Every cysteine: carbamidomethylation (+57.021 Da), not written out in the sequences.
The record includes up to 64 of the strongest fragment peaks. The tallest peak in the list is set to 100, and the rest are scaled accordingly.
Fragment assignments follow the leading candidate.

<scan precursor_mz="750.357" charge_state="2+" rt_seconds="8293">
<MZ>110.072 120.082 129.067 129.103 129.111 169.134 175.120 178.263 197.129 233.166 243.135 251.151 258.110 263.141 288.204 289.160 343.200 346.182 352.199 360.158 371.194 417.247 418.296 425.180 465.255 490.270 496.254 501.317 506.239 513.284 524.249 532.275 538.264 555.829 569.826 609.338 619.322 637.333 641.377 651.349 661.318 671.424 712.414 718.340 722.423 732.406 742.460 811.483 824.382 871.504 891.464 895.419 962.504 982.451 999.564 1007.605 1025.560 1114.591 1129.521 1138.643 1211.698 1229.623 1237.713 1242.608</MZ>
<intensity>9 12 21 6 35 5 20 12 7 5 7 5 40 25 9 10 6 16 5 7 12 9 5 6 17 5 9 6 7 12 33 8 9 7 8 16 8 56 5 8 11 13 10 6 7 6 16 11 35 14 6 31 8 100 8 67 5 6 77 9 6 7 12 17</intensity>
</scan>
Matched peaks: 982.451 = y8+, 1129.521 = y9+, 258.110 = b3+, 824.382 = y6+, 895.419 = y7+, 129.067 = b2+, 175.120 = y1+, 1242.608 = y10+, 371.194 = b4+, 120.082 = immonium F, 661.318 = y5+, 288.204 = y2+, 417.247 = y3+, 532.275 = y4+, 243.135 = EL internal, 343.200 = a4+
Best match: GAELFSAYEDELR, very strong
Modified residues: none
Chemical formula: C66H98N16O24
Theoretical neutral mass: 1498.6940 Da
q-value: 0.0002
Residues the ladder does not order: G1-A2

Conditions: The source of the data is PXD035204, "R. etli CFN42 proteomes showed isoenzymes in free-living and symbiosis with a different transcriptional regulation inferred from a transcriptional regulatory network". Sampled organism(s): Rhizobium etli CFN 42. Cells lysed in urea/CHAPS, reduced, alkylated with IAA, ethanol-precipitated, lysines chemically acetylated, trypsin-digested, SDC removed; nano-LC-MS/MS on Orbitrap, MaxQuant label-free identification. Experimental condition: strain: CFN42; material: bacteroids from root nodules; setting: symbiosis with Phaseolus vulgaris; time: 18 days post-inoculation. Peptides were generated by digestion with trypsin. Acquired on LTQ with HCD.